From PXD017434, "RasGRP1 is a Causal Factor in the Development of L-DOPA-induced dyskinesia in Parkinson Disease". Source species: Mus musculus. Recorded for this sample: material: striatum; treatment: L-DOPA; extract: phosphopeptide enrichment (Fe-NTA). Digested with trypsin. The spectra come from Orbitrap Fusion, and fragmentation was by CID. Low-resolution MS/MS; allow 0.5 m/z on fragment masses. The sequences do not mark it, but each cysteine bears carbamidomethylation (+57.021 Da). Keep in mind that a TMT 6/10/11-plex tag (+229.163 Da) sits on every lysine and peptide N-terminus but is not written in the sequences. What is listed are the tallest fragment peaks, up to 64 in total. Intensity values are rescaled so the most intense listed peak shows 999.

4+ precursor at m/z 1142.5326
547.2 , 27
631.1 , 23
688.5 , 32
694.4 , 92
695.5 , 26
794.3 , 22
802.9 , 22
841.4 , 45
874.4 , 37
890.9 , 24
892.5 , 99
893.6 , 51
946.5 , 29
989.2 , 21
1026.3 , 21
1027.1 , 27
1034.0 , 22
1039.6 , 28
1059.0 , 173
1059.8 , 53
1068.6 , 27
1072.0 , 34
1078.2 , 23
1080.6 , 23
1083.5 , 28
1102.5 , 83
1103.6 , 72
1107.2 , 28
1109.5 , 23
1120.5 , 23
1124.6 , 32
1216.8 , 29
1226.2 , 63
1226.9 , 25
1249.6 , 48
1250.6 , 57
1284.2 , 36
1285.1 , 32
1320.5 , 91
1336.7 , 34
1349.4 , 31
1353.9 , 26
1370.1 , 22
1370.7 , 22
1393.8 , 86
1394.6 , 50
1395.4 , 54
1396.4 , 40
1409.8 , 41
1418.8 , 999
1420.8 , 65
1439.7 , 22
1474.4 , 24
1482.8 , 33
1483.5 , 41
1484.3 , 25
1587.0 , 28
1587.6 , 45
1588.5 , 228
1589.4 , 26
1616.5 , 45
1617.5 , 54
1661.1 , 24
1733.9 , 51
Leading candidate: TSEFPTPLFSGPLEPVACGSVISEGSPLTEQEESS[+79.9663]PSHDR (uncertain); TSEFPTPLFSGPLEPVACGSVISEGS[+79.9663]PLTEQEESSPSHDR (outside chance); TSEFPTPLFSGPLEPVACGSVISEGSPLTEQEESSPS[+79.9663]HDR (outside chance); TSEFPTPLFSGPLEPVACGSVISEGSPLTEQEES[+79.9663]SPSHDR (outside chance)
Source protein: SRSF protein kinase 2 (Srpk2, O54781)
Taxon: Mus musculus
Observed mass: 4566.101 Da
Marked peaks (first sequence): b3 at 547.2 | b4 at 694.4 | b4 M+1 at 695.5 | b6 at 892.5 | b6 M+1 at 893.6 | y19-H3PO4 2+ at 1034.0 | y29 3+ at 1059.0 | b8 at 1102.5 | b8 M+1 at 1103.6 | y24 2+ or y25-H3PO4 2+ at 1320.5 | b10 at 1336.7 | b11 at 1393.8 | b11 M+1 at 1394.6 | b25 2+ at 1395.4 | y27 2+ at 1482.8 | y29 2+ at 1587.6 | y30 2+ at 1616.5